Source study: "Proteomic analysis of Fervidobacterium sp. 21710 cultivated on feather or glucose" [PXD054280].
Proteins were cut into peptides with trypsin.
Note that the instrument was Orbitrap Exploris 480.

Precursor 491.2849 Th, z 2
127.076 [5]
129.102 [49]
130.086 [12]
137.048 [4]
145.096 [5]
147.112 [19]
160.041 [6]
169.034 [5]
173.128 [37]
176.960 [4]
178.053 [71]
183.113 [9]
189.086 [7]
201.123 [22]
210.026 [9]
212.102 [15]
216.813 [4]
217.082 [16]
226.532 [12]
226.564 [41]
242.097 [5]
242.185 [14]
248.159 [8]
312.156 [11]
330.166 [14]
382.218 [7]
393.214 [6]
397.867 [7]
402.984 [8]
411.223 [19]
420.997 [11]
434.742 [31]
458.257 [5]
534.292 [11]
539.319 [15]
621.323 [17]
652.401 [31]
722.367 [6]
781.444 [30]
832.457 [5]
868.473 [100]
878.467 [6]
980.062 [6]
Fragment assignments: 147.112 -> y(1)+, 248.159 -> y(2)+, 411.223 -> y(3)+, 539.319 -> y(4)+, 652.401 -> y(5)+, 781.444 -> y(6)+, 868.473 -> y(7)+, 434.742 -> y(7)++, 201.123 -> b(2)+, 330.166 -> b(3)+, 129.102 -> y(1)-H2O+, 130.086 -> y(1)-NH3+, 393.214 -> y(3)-H2O+, 382.218 -> y(6)-H2O++, 183.113 -> b(2)-H2O+, 312.156 -> b(3)-H2O+, 173.128 -> a(2)+, 189.086 -> int SE-CO, 217.082 -> int SE, 242.185 -> int LK, 458.257 -> int SELK, 534.292 -> int ELKY
Peptide candidates:
#1 ISELKYTK (almost certain, 99%)
Modifications: none
Molecular formula: C45H76N10O14
Calculated mass: 980.5542 Da
Mass error: +1.0 ppm
Backbone bonds with an ion: 7 of 7
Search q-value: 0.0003
Measured neutral mass: 980.555 Da
Order taken from the database: none